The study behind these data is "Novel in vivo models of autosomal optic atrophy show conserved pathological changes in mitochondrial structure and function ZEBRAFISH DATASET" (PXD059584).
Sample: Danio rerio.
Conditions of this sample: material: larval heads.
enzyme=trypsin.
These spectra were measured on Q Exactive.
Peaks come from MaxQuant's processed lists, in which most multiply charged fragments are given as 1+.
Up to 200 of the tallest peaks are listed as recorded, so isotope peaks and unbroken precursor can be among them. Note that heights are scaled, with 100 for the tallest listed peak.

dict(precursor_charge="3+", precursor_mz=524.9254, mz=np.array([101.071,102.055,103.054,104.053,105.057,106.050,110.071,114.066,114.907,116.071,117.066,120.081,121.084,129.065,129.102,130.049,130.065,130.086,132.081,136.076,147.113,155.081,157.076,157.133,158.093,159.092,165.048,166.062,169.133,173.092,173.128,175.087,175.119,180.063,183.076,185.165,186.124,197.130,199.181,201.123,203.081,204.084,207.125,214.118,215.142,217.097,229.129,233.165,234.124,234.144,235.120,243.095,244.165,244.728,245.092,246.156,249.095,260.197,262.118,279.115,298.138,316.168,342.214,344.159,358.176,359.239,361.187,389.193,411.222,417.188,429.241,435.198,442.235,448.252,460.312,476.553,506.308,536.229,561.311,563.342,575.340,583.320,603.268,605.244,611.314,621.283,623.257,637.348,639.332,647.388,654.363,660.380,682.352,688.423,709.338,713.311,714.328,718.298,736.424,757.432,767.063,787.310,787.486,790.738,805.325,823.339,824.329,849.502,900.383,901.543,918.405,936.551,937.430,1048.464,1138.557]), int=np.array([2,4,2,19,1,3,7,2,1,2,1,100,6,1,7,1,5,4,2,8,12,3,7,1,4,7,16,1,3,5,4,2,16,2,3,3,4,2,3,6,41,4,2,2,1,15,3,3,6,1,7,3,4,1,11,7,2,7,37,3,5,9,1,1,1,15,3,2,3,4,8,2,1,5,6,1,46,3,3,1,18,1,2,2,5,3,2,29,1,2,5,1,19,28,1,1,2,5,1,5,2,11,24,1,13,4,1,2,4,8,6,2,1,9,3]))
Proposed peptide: EAPHWDSLMFLAR
Reliability: 0.99
Lower-ranked matches: none
Modifications: none; Molecular formula: C72H105N19O19S; Share of listed intensity explained: 44%; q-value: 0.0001; From protein: GMP synthase [glutamine-hydrolyzing] (gmps, B8JLW8); Precursor neutral mass: 1571.754 Da; Residues whose order the peaks leave open: E1-P3, D6-S7
Annotated peaks: 102.06 a1+ | 104.05 Imm-M | 105.06 Imm-M isotope | 110.07 Imm-H | 120.08 Imm-F | 121.08 Imm-F isotope | 158.09 y1-NH3+ | 159.09 Imm-W | 173.09 a2+ | 173.13 int SL-CO | 175.12 y1+ | 183.08 b2-H2O+ | 201.12 int SL | 207.13 int PH-CO | 229.13 y2-NH3+ | 235.12 int PH | 246.16 y2+ | 279.12 int MF | 298.14 b3+ | 342.21 y3-NH3+ | 359.24 y3+ | 417.19 b4-H2O+ | 435.20 b4+ | 506.31 y4+ | 536.23 int PHWD | 603.27 b5-H2O+ | 621.28 b5+ | 623.26 int PHWDS | 637.35 y5+ | 718.30 b6-H2O+ | 805.33 b7-H2O+ | 823.34 b7+ | 918.41 b8-H2O+ | 1138.56 y9+